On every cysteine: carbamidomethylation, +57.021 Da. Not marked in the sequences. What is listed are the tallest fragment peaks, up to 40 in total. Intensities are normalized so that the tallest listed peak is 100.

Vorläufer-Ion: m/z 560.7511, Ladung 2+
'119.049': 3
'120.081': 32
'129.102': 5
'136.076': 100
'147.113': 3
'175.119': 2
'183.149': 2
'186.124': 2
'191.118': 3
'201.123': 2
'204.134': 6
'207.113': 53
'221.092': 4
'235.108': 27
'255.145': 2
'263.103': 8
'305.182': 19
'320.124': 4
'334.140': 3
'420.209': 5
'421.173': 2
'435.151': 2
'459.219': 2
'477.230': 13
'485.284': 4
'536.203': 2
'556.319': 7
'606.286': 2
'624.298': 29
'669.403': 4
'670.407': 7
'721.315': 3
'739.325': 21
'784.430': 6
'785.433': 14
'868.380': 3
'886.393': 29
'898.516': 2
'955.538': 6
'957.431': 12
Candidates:
1. YAFDFGDTGK: 99%
Elemental formula: C52H69N11O17
Calculated mass: 1119.4873 Da
Backbone bonds with an ion: 9 of 9
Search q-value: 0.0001
Protein: tryptophan synthase (GQ588_08295, A0A857DH23)
Organism: Dehalobacter restrictus
Precursor neutral mass: 1119.488 Da
Order not fixed by the main ion series: none
Assignments:
| m/z | ion |
|---|---|
| 136.076 | immonium Y |
| 207.113 | a2 |
| 120.081 | immonium F |
| 624.298 | y6 |
| 886.393 | y8 |
| 235.108 | b2 |
| 739.325 | y7 |
| 305.182 | y3 |
| 477.230 | y5 |
| 957.431 | y9 |
| 263.103 | FD internal |
| 204.134 | y2 |
| 420.209 | y4 |
| 129.102 | y1-H2O |
| 320.124 | DFG internal |
| 147.113 | y1 |
| 868.380 | y8-H2O |
| 334.140 | AFD internal |
| 721.315 | y7-H2O |
| 606.286 | y6-H2O |
| 435.151 | DFGD internal |
| 421.173 | FGDT internal |
| 459.219 | y5-H2O |
| 186.124 | y2-H2O |
Likely co-fragmented peptide: YGIDLAVNPR (2+), giving y1 175.119, b2 221.092, y4 485.284, y5 556.319, y6 669.403, y7 784.430

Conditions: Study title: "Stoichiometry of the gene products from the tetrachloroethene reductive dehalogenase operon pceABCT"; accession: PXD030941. The sample was sourced from Dehalobacter restrictus. Enzyme: trypsin. Instrument used: Orbitrap Exploris 480. Fragmentation used: HCD.